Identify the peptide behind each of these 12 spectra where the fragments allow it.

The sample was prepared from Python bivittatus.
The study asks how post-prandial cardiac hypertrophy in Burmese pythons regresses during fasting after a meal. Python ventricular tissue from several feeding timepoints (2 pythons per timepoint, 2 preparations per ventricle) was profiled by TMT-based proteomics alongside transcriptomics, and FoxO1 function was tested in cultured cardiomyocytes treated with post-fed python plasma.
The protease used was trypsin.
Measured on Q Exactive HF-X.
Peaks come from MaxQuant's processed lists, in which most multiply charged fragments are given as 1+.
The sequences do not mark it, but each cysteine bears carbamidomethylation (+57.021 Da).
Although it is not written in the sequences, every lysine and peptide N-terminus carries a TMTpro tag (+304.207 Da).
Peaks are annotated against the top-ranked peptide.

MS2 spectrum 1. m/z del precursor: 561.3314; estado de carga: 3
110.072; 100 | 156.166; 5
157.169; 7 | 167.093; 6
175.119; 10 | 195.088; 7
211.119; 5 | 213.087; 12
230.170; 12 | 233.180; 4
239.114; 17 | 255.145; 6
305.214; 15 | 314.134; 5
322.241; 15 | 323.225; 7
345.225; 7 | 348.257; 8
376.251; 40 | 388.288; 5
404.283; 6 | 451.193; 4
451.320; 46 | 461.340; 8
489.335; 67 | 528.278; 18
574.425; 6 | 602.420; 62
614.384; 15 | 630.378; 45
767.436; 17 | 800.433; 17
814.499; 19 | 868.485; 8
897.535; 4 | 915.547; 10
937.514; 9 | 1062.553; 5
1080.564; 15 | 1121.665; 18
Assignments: y1 +K (451.320), y2 +Y (614.384), y3 +H[+15.9949] (767.436), y4 +T (868.485), y6 +PD (1080.564), b1 +A (376.251), b2 +I (489.335), b3 +I (602.420), b5 +PD (814.499), b6 +T (915.547), y6-H2O (1062.553), b6-H2O (897.535), a1 (348.257), a2 (461.340), a3 (574.425), PD internal (213.087), PDT internal (314.134), H immonium (110.072), cleaved tag (305.214)
Ranked matches: {"AIIPDTH[+15.9949]YK": "leaning, 70%"}

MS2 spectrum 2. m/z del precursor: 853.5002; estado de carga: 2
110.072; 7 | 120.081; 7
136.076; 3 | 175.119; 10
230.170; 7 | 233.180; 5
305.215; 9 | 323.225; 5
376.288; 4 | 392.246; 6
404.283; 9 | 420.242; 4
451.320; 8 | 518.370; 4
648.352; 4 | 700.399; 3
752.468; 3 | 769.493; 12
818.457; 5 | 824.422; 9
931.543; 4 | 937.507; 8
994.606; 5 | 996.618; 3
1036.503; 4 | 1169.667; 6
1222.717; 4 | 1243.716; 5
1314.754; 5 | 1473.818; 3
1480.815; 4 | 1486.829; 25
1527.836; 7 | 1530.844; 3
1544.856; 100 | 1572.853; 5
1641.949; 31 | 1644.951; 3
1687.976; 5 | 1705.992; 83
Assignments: y1 +R (175.119), y7 (769.493), y9 +NI (996.618), y11 +GW[+3.9949] (1243.716), y12 +A (1314.754), b1 +S (392.246), b5 (824.422), b6 +I (937.507), y7-NH3 (752.468), y10-NH3 (1169.667), precursor (1705.992), cleaved tag (305.215)
Ranked matches: {"SAGW[+3.9949]NIPIGTLLR": "fairly confident, 90%"}
PTMs: oxidation to kynurenine on W4
Backbone bonds with an ion: 6 of 12
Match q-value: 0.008
Order taken from the database: G3-W4, P7-L12

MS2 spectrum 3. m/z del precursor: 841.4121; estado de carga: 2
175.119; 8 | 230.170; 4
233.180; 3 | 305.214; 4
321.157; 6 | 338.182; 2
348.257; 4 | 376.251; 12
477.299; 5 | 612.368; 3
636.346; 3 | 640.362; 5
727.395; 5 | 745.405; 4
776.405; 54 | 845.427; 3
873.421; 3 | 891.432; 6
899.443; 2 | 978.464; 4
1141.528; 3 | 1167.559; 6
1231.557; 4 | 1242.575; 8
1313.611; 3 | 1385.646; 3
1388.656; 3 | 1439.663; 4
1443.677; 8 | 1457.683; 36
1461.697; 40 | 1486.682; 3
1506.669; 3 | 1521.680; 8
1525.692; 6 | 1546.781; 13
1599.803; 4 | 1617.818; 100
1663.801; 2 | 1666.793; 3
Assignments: y1 +R (175.119), y2 +Y (338.182), y5 +NAI (636.346), b1 +A (376.251), b2 +T (477.299), b3 +Y (640.362), b4 +S (727.395), b6 +N[+0.9840]G (899.443), b9 +M[+15.9949]NA (1231.557), y2-NH3 (321.157), y7-CH4SO (776.405), y8-CH4SO (891.432), y9-CH4SO (978.464), y10-CH4SO (1141.528), y11-CH4SO (1242.575), b9-CH4SO (1167.559), a1 (348.257), a3 (612.368), cleaved tag (305.214)
Ranked matches: {"ATYSN[+0.9840]GM[+15.9949]NAIYR": "leaning, 80%"}

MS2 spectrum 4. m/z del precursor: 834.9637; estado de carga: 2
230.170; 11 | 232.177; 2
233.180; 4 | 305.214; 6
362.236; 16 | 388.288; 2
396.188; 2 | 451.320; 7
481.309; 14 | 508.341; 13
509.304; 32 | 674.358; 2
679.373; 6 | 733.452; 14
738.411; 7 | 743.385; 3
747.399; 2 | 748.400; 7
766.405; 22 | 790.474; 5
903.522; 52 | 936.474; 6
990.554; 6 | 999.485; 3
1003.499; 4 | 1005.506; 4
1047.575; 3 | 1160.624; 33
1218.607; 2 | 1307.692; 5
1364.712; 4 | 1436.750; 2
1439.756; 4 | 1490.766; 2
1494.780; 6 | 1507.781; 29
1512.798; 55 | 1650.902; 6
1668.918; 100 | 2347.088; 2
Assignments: y1 +K (451.320), y2 +G (508.341), y4 +PQ (733.452), y5 +G (790.474), y6 +P[+15.9949] (903.522), y7 +S (990.554), y8 +G (1047.575), y9 +P[+15.9949] (1160.624), y10 +F (1307.692), b1 +G (362.236), b2 +F (509.304), b4 +P[+15.9949]G (679.373), b5 +S (766.405), b7 +P[+15.9949]G (936.474), b10 +PQG (1218.607), b5-H2O (748.400), a2 (481.309), a5 (738.411), precursor (1668.918), P[+15.9949]GPQ internal (396.188), cleaved tag (305.214)
Ranked matches: {"GFP[+15.9949]GSP[+15.9949]GPQGK": "fairly confident, 90%"}
PTMs: oxidation on P3 and oxidation on P6
Backbone bonds with an ion: 9 of 10
Order taken from the database: P8-Q9

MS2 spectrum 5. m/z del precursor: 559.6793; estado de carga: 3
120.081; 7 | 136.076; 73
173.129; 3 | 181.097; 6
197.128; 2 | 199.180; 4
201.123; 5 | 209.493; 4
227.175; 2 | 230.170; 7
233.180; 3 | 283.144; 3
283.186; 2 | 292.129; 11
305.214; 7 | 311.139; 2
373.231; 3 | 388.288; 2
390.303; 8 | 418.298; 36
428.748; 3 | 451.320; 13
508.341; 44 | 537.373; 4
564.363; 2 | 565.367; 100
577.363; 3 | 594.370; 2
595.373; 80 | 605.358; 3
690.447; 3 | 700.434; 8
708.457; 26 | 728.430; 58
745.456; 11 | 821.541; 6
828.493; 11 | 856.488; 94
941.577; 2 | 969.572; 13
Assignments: y1 +K (451.320), y2 +G (508.341), y3 +S (595.373), y4 +L (708.457), y5 +I (821.541), b1 +I (418.298), b2 +F (565.367), b3 +Y (728.430), b4 +Q (856.488), b5 +I (969.572), y3-H2O (577.363), y4-H2O (690.447), a1 (390.303), a2 (537.373), a3 (700.434), a4 (828.493), a5 (941.577), LS-CO internal (173.129), IL-CO internal (199.180), LS internal (201.123), IL internal (227.175), FY-CO internal (283.144), YQ internal (292.129), FY internal (311.139), F immonium (120.081), Y immonium (136.076), cleaved tag (305.214)
Ranked matches: {"IFYQILSGK": "confident, 99%"}
PTMs: only the fixed ones
Backbone bonds with an ion: 8 of 8
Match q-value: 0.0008
Cleavage: one end was not made by the enzyme
Order taken from the database: none

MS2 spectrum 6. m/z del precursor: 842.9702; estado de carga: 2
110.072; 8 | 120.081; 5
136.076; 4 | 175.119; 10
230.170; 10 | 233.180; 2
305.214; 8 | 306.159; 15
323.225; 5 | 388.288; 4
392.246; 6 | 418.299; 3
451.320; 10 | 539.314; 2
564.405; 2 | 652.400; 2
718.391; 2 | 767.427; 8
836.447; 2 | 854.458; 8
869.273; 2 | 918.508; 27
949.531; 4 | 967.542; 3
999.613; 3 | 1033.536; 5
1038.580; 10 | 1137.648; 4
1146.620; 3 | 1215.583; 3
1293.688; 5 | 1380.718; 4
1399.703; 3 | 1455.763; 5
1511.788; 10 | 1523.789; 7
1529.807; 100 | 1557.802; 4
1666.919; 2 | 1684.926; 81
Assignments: y1 +R (175.119), y2 +M (306.159), y6 (718.391), y8 +SI (918.508), y9 +D (1033.536), y10 +I (1146.620), y11 +F (1293.688), b1 +S (392.246), b2 +F (539.314), b3 +I (652.400), b4 +D (767.427), b5 +S (854.458), b6 +I (967.542), b7 +A (1038.580), b8 +V (1137.648), b5-H2O (836.447), b6-H2O (949.531), precursor (1684.926), F immonium (120.081), cleaved tag (305.214)
Ranked matches: {"SFIDSIAVLEMR": "confident, 99%"}
PTMs: only the fixed ones
Backbone bonds with an ion: 10 of 11
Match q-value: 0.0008
Cleavage: one end was not made by the enzyme
Order taken from the database: L9-E10

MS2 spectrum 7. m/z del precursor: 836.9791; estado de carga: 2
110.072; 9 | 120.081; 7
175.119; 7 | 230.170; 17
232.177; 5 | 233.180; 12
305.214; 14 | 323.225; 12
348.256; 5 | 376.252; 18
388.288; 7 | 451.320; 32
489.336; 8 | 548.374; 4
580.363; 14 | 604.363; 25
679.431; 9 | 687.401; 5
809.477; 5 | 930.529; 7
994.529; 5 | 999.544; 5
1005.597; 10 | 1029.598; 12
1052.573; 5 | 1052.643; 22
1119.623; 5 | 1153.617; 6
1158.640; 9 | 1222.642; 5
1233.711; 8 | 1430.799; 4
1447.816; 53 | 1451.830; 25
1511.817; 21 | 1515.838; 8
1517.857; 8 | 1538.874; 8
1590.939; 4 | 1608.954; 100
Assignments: y1 +K (451.320), y2 +E (580.363), y3 +V (679.431), b1 +A (376.252), b2 +L (489.336), b3 +D (604.363), y7-CH4SO (1119.623), b4-CH4SO (687.401), a1 (348.256), cleaved tag (305.214)
Ranked matches: {"ALDM[+15.9949]LEVEK isolated at M+1": "confident, 99%"}
PTMs: oxidation on M4
Backbone bonds with an ion: 6 of 8
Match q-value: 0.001
Order taken from the database: M4-E6

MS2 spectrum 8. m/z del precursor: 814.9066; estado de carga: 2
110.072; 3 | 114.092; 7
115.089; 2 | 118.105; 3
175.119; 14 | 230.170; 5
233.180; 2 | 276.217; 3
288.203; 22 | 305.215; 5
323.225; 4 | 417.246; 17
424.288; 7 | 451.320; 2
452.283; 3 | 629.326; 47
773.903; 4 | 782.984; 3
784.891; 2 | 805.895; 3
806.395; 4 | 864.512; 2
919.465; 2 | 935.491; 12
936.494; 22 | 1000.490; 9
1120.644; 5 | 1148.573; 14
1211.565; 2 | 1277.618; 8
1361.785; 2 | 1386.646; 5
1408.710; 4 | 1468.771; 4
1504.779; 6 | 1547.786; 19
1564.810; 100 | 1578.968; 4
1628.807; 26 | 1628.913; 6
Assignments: y1 +R (175.119), y2 +L (288.203), y3 +E (417.246), y5 +PD (629.326), b1 +F (452.283), b7 (1211.565), b5-CH4SO (935.491), a1 (424.288), precursor-NH3(2+) (805.895), cleaved tag (305.215), precursor-NH3(2+)+i (806.395), b5-CH4SO+i (936.494)
Ranked matches: {"FM[+15.9949]ERDPDELR isolated at M+1": "confident, 99%"}
PTMs: oxidation on M2
Backbone bonds with an ion: 5 of 9
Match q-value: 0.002
Order taken from the database: M2-D5, P6-D7

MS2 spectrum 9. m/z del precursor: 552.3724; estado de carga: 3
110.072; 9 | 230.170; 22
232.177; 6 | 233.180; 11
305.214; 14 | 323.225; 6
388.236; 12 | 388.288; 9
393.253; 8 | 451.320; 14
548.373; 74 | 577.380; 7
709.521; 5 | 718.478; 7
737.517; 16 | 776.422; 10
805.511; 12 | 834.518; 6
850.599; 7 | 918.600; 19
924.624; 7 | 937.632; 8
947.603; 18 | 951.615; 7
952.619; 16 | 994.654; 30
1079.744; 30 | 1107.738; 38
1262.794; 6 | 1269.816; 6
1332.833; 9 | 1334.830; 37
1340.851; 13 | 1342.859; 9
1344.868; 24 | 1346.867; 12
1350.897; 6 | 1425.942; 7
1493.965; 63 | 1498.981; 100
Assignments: y1 +K (451.320), y2 +P (548.373), y4 +GL (718.478), y5 +S (805.511), y6 +L (918.600), b1 +K (737.517), b2 +L (850.599), b3 +S (937.632), b4 +G (994.654), b5 +L (1107.738), a1 (709.521), a5 (1079.744), cleaved tag (305.214)
Ranked matches: {"KLSGLPK": "confident, 99%"}
PTMs: only the fixed ones
Backbone bonds with an ion: 6 of 6
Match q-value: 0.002
Cleavage: one end was not made by the enzyme
Order taken from the database: none

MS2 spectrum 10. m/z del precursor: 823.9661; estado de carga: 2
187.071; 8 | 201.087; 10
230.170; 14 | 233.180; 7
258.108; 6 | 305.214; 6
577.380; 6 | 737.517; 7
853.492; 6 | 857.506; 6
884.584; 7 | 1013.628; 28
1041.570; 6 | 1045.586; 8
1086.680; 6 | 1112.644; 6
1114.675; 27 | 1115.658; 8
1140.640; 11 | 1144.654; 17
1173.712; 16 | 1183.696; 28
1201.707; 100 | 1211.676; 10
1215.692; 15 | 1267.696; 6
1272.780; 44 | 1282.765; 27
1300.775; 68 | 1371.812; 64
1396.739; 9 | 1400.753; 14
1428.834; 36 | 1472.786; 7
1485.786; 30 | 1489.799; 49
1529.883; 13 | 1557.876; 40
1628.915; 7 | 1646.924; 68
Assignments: b1 +K (737.517), b2 +F (884.584), b3 +E (1013.628), b4 +T (1114.675), b5 +S (1201.707), b6 +V (1300.775), b7 +A (1371.812), b8 +G (1428.834), b9 +Q[+0.9840] (1557.876), y2-H2O (201.087), y3-H2O (258.108), b5-H2O (1183.696), b6-H2O (1282.765), a4 (1086.680), a5 (1173.712), a6 (1272.780), a9 (1529.883), precursor (1646.924), GQ[+0.9840] internal (187.071), cleaved tag (305.214)
Ranked matches: {"KFETSVAGQ[+0.9840]A": "confident, 98%"}
PTMs: deamidation on Q9
Backbone bonds with an ion: 9 of 9
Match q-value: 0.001
Order taken from the database: none

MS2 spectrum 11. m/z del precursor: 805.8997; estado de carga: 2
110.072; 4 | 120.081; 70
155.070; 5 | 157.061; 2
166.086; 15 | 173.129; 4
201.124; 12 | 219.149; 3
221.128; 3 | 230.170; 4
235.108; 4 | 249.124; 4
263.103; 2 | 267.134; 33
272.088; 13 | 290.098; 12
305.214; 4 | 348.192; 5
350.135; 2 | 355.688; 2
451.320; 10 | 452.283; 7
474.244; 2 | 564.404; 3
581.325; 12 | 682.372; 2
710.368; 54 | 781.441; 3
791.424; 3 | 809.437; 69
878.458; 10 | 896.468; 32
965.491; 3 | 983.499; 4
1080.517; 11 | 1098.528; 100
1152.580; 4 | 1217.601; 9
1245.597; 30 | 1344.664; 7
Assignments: y1 +F (166.086), y2 +T (267.134), b1 +F (452.283), b2 +E (581.325), b3 +E (710.368), b4 +V (809.437), b5 +S (896.468), b6 +S (983.499), b7 +D (1098.528), b8 +F (1245.597), b9 +V (1344.664), y2-H2O (249.124), y3-H2O (348.192), b4-H2O (791.424), b5-H2O (878.458), b6-H2O (965.491), b7-H2O (1080.517), a3 (682.372), a4 (781.441), a8 (1217.601), VT-CO internal (173.129), VT internal (201.124), DF-CO internal (235.108), DF internal (263.103), SSD-H2O internal (272.088), SSD internal (290.098), SDF internal (350.135), F immonium (120.081), cleaved tag (305.214)
Ranked matches: {"FEEVSSDFVTF": "confident, 99%"}
PTMs: only the fixed ones
Backbone bonds with an ion: 10 of 10
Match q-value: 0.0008
Cleavage: one end was not made by the enzyme
Order taken from the database: none

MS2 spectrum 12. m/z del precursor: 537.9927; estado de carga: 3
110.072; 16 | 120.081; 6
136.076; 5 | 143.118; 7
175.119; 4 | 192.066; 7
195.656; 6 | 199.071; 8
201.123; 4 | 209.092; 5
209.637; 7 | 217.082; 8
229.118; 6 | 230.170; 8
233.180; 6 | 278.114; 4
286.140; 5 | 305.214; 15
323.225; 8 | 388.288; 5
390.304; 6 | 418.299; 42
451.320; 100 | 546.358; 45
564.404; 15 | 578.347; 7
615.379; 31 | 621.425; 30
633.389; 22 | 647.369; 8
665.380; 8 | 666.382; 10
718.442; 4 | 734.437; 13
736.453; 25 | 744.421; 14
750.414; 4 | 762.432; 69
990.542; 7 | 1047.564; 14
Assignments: y1 +K (451.320), y2 +L (564.404), y3 +G (621.425), y4 +D (736.453), b1 +I (418.299), b2 +Q (546.358), b3 +S (633.389), b4 +E (762.432), b6 +ID (990.542), b7 +G (1047.564), y4-H2O (718.442), b3-H2O (615.379), b4-H2O (744.421), a1 (390.304), a4 (734.437), SE-H2O internal (199.071), ID-CO internal (201.123), SE internal (217.082), ID internal (229.118), IDG internal (286.140), cleaved tag (305.214)
Ranked matches: {"IQSEIDGLK isolated at M+1": "confident, 99%"}
PTMs: only the fixed ones
Backbone bonds with an ion: 8 of 8
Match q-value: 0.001
Order taken from the database: none